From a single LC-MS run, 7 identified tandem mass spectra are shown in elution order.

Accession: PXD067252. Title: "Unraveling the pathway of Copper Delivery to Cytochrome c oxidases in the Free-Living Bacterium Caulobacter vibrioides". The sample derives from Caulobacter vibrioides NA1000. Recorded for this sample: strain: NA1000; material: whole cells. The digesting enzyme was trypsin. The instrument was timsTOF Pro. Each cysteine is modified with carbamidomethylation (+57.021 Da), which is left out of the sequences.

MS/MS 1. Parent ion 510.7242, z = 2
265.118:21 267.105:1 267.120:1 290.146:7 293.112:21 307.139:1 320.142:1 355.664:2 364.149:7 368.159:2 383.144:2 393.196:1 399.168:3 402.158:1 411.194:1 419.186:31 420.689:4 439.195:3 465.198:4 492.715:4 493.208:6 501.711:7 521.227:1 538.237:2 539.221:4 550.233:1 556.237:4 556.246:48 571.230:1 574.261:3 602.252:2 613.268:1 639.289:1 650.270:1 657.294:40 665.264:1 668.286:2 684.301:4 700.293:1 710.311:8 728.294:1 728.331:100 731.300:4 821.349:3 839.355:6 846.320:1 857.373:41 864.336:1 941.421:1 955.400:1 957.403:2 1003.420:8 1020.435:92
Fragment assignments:
290.146  y2 +DR
419.186  y3 +E
556.246  y4 +H
657.294  y5 +T
728.331  y6 +A
857.373  y7 +E
293.112  b2 +YE
364.149  b3 +A
465.198  b4 +T
602.252  b5 +H
731.300  b6 +E
846.320  b7 +D
402.158  y3-NH3
538.237  y4-H2O
539.221  y4-NH3
639.289  y5-H2O
320.142  y5-H2O^2+
710.311  y6-H2O
355.664  y6-H2O^2+
839.355  y7-H2O
265.118  a2
574.261  a5
501.711  parent-H2O^2+
1020.435  parent
368.159  internal-THE
439.195  internal-EATH
Leading candidate: YEATHEDR [high, 99%]
Formula: C42H61N13O17; Calculated mass: 1019.4308 Da; Bond coverage: 7 of 7; Protein: Bifunctional protein PutA (putA, A0A0H3C5Q1); Order taken from the database: none

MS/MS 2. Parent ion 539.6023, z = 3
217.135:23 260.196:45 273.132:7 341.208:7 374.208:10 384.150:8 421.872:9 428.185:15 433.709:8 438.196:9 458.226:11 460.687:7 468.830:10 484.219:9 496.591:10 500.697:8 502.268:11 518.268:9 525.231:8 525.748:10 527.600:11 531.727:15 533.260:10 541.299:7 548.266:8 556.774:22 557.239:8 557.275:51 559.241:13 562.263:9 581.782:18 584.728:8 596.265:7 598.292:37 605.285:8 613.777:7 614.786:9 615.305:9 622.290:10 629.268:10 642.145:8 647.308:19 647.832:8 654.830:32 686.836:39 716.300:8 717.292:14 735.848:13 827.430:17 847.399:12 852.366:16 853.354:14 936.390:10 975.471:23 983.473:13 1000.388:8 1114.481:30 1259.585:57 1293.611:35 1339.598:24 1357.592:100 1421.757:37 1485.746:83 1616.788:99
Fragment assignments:
260.196  y2 +IK
975.471  y8
556.774  y9^2+ +H
1259.585  y10 +M(+15.99)
686.836  y11^2+ +L
458.226  y11^3+
1485.746  y12 +L
557.275  b9^2+
1357.592  b11 +ED
735.848  b12^2+ +I
1421.757  y12-CH4SO
548.266  b9-H2O^2+
1339.598  b11-H2O
217.135  a2
518.268  parent-CH4SO^3+
1616.788  parent
374.208  internal-LLM(+15.99)
Leading candidate: MLLM(+15.99)HSNNREDIK [fairly high, 90%]; alternatively M(+15.99)LLMHSNNREDIK [very low, 10%]
Too few site-determining ions to place the modification firmly.
Formula: C66H113N21O22S2; Calculated mass: 1615.7810 Da; Bond coverage: 8 of 12; Protein: Elongation factor G (fusA, B8H414); Order taken from the database: S6-R9, E10-D11

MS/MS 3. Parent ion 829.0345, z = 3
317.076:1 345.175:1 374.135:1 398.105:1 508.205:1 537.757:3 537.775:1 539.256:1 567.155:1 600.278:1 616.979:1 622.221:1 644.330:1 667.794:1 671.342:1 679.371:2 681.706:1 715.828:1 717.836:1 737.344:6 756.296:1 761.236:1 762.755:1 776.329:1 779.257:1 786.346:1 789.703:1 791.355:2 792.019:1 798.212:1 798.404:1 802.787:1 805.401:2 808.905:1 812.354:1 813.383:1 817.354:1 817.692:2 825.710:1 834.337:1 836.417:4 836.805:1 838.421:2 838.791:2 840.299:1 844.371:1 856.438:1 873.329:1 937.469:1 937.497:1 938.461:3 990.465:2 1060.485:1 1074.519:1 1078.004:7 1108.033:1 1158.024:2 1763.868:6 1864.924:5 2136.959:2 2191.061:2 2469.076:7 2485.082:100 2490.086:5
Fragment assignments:
737.344  y6
836.417  y7 +V
937.469  y8 +T
1074.519  y9 +H
537.757  y9^2+
679.371  y12^2+ +LGL
805.401  y14^2+ +HD
1763.868  y16 +GP
1864.924  y17 +T
779.257  b7
2136.959  y19-NH3
761.236  b7-H2O
2485.082  parent
Leading candidate: NGCCETGPHDLGLHTVCAVMTR [fairly high, 90%]
Formula: C99H161N33O34S4; Calculated mass: 2484.0767 Da; Bond coverage: 9 of 21; Protein: DUF2237 domain-containing protein (CCNA_03775, A0A0H3CD39); Order taken from the database: N1-E5, H9-D10, L11-L13, C17-R22

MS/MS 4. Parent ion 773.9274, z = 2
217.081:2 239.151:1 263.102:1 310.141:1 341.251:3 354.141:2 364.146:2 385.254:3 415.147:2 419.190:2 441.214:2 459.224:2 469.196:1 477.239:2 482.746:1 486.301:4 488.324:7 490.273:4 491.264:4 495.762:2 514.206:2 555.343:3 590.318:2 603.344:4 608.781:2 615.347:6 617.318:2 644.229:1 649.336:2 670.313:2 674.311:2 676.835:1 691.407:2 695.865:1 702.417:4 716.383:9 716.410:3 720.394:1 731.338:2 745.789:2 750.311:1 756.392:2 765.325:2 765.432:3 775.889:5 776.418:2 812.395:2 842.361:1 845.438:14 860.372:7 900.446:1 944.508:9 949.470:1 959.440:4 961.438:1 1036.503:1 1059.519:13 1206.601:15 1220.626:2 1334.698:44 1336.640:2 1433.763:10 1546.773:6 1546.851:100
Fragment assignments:
385.254  y3 +PIR
486.301  y4 +T
615.347  y5 +E
716.383  y6 +T
845.438  y7 +E
944.508  y8 +V
1059.519  y9 +D
1206.601  y10 +F
1334.698  y11 +K
1433.763  y12 +V
341.251  b3 +IVK
488.324  b4 +F
603.344  b5 +D
702.417  b6 +V
1546.851  parent
263.102  internal-FD
Leading candidate: IVKFDVETETPIR [high, 99%]
Formula: C70H115N17O22; Calculated mass: 1545.8403 Da; Bond coverage: 10 of 12; Protein: Very-long-chain acyl-CoA synthetase (CCNA_02384, A0A0H3CAI6); Order taken from the database: P11-R13

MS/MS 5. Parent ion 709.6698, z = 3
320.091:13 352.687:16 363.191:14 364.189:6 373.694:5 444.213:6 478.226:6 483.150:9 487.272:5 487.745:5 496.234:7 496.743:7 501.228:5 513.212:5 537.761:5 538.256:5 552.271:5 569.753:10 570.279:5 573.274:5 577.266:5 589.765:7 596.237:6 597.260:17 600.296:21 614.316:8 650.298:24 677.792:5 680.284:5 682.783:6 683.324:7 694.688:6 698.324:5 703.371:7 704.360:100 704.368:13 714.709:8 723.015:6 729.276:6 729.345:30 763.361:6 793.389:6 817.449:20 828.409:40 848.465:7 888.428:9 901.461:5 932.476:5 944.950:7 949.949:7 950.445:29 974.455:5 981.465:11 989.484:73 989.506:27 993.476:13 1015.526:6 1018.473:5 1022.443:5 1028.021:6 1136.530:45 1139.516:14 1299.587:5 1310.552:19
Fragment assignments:
363.191  y3 +TDK
704.368  y6 +PLM
352.687  y6^2+
817.449  y7 +I
932.476  y8 +D
989.506  y9 +G
1136.530  y10 +M(+15.99)
1299.587  y11 +Y
650.298  y11^2+
949.949  y16^2+
614.316  b5
729.345  b6 +D
828.409  b7 +V
496.234  b8^2+ +Y
569.753  b9^2+ +M(+15.99)
1310.552  b11 +GD
974.455  b8-NH3
589.765  b10-NH3^2+
320.091  internal-M(+15.99)GD
501.228  internal-KEQD
Leading candidate: DIKEQDVYM(+15.99)GDIPLMTDK [high, 99%]
Formula: C91H147N21O33S2; Calculated mass: 2125.9912 Da; Bond coverage: 10 of 17; Protein: DNA-directed RNA polymerase subunit beta (rpoB, B8GZW7); Order taken from the database: D1-I2, K3-Q5, P13-M15, T16-K18

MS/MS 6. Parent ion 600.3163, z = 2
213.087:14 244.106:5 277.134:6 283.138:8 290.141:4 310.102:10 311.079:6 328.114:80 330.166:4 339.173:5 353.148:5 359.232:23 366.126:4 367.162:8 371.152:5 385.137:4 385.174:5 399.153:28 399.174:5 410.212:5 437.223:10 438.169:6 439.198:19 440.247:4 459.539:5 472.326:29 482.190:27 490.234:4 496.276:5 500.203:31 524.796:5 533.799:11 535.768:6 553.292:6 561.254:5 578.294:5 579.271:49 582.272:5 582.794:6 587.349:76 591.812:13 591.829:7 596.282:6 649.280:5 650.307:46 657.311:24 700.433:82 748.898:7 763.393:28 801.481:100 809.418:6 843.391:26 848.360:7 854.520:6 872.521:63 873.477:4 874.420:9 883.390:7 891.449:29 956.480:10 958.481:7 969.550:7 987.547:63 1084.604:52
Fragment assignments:
472.326  y4
587.349  y5 +D
700.433  y6 +L
801.481  y7 +T
872.521  y8 +A
987.547  y9 +D
1084.604  y10 +P
213.087  b2 +DP
328.114  b3 +D
399.153  b4 +A
500.203  b5 +T
854.520  y8-H2O
969.550  y9-H2O
533.799  y10-H2O^2+
310.102  b3-H2O
482.190  b5-H2O
591.812  parent-NH3^2+
330.166  internal-TLD
385.174  internal-PDAT
Leading candidate: DPDATLDLALR [high, 99%]
Formula: C51H86N14O19; Calculated mass: 1198.6194 Da; Bond coverage: 7 of 10; Protein: DNA 3'-5' helicase (addA, A0A0H3CCR6); Order taken from the database: L8-R11

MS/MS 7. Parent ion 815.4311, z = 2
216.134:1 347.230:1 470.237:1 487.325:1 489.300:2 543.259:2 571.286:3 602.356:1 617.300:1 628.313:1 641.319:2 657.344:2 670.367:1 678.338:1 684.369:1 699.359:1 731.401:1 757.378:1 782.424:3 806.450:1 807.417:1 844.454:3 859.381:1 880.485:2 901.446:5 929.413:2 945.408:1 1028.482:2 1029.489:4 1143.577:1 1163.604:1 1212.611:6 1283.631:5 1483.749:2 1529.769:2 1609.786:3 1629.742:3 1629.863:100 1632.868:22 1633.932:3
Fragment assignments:
347.230  y3 +ISK
489.300  y5 +AA
699.359  b6
929.413  b8 +DD
1028.482  b9 +V
571.286  b10^2+ +L
1212.611  b11 +A
1283.631  b12 +A
1483.749  b14 +IS
216.134  y2-H2O
1629.863  parent
Leading candidate: RACLPTDDVLAAISK [fairly high, 90%]
Formula: C69H120N20O23S; Calculated mass: 1628.8556 Da; Bond coverage: 7 of 14; Protein: 3-hydroxyisobutyrate dehydrogenase (CCNA_01645, A0A0H3C9X7); Order taken from the database: R1-T6, I13-S14